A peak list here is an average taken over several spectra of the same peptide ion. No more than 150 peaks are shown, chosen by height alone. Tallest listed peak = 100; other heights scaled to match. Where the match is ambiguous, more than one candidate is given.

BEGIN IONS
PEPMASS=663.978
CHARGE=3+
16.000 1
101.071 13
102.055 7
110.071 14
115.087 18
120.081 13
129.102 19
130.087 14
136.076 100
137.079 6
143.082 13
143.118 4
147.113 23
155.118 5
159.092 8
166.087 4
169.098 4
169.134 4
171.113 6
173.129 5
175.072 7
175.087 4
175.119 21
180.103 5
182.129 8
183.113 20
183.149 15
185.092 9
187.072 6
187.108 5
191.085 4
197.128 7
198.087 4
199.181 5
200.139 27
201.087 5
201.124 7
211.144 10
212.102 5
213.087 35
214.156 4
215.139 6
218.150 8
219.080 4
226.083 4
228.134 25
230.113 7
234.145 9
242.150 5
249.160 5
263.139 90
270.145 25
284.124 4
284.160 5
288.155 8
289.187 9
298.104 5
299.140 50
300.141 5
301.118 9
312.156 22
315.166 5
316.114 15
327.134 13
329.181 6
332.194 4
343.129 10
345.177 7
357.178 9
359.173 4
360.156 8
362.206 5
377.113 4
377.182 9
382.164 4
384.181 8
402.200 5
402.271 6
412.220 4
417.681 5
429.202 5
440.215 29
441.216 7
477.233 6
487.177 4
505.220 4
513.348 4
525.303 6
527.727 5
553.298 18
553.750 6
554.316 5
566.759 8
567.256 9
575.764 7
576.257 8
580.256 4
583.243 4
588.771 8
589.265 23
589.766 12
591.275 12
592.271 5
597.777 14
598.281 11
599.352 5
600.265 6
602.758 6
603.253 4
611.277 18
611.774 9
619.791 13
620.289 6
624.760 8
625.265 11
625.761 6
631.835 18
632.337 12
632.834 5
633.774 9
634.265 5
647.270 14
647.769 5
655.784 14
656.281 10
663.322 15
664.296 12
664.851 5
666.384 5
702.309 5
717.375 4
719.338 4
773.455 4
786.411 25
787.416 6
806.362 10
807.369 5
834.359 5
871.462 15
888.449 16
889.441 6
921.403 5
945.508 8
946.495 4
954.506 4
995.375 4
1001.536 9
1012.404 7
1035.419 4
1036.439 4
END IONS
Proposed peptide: AAPDVQLLM(ox)NDSQNDQSK
Certainty: high
Formula: C80H132N24O33S
Matched intensity: 12%
Source protein: D-galactose/methyl-galactoside binding periplasmic protein MglB (mglB, P0AEE5)
Position in protein: 53-70
Order not shown by the fragments: P3-M9
Annotation:
147.113 y1+
234.145 y2+
362.206 y3+
477.233 y4+
591.275 y5+
719.338 y6+
806.362 y7+
921.403 y8+
1035.419 y9+
143.082 b2+
129.102 y1-H2O+
130.087 y1-NH3+
345.177 y3-NH3+
230.113 y4-H2O++
702.309 y6-NH3+
115.087 a2+
101.071 Imm-Q
592.271 y5+ isotope
807.369 y7+ isotope
1036.439 y9+ isotope

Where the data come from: The sample was obtained from Escherichia coli. The technique used to fragment the peptides was HCD.